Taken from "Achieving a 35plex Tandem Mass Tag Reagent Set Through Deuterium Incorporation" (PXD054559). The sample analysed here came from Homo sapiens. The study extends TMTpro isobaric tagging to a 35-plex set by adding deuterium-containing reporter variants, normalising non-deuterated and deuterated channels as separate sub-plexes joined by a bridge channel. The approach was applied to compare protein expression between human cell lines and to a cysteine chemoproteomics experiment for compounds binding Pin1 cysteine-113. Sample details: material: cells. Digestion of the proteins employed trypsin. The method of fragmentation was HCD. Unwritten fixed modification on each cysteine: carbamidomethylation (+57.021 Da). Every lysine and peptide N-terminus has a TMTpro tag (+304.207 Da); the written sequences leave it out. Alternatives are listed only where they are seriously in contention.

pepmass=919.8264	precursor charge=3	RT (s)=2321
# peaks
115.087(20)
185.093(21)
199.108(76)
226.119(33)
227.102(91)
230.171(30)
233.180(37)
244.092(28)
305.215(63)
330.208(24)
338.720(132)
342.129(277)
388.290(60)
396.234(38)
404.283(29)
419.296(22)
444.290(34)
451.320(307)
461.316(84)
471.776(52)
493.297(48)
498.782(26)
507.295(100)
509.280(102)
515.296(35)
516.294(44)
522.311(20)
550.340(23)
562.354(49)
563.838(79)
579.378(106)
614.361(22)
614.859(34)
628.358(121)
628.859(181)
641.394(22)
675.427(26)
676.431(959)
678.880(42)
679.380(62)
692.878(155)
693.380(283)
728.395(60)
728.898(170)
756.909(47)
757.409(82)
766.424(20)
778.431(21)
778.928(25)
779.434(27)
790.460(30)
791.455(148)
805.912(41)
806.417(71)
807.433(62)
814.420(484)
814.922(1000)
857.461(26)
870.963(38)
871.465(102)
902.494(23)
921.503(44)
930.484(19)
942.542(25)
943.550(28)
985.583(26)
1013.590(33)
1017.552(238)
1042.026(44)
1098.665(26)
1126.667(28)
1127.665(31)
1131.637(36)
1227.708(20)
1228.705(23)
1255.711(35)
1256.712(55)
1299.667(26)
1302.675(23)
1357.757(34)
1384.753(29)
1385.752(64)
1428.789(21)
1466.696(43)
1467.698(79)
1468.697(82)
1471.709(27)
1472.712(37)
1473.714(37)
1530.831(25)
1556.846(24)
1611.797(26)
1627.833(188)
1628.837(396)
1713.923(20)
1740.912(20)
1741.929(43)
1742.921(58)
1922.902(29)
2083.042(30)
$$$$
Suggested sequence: RPGQAQALEEAGDLPEDPQK
Conf.: very high
Runners-up: -
Chemical formula: C106[13C]14H195N29[15N]4O40
Explained intensity: 57%
Measured neutral mass: 2756.457 Da
Order not shown by the fragments: P2-Q6, P15-E16
Interpreted peaks:
| m/z | ion |
|---|---|
| 199.108 | int. PE-CO |
| 226.119 | int. PQ |
| 227.102 | int. PE |
| 244.092 | int. AGD |
| 305.215 | tag ion |
| 330.208 | y3-NH3++ |
| 338.720 | y3++ |
| 342.129 | int. PED |
| 396.234 | y4++ |
| 451.320 | y1 |
| 461.316 | b1 |
| 471.776 | b6++ |
| 498.782 | b7-NH3++ |
| 507.295 | b7++ |
| 509.280 | y6++ |
| 562.354 | y2-NH3 |
| 563.838 | b8++ |
| 579.378 | y2 |
| 628.358 | b9++ |
| 628.859 | b9++ isotope |
| 676.431 | y3 |
| 692.878 | b10++ |
| 728.395 | b11++ |
| 756.909 | b12++ |
| 757.409 | b12++ isotope |
| 791.455 | y4 |
| 805.912 | b13-NH3++ |
| 806.417 | b13-NH3++ isotope |
| 814.420 | b13++ |
| 870.963 | b14++ |
| 902.494 | y5-H2O |
| 942.542 | b6 |
| 943.550 | b6 isotope |
| 985.583 | a7 |
| 1013.590 | b7 |
| 1017.552 | y6 |
| 1098.665 | a8 |
| 1126.667 | b8 |
| 1127.665 | b8 isotope |
| 1227.708 | a9 |
| 1228.705 | a9 isotope |
| 1255.711 | b9 |
| 1302.675 | y9 |
| 1384.753 | b10 |
| 1627.833 | b13 |
| 1740.912 | b14 |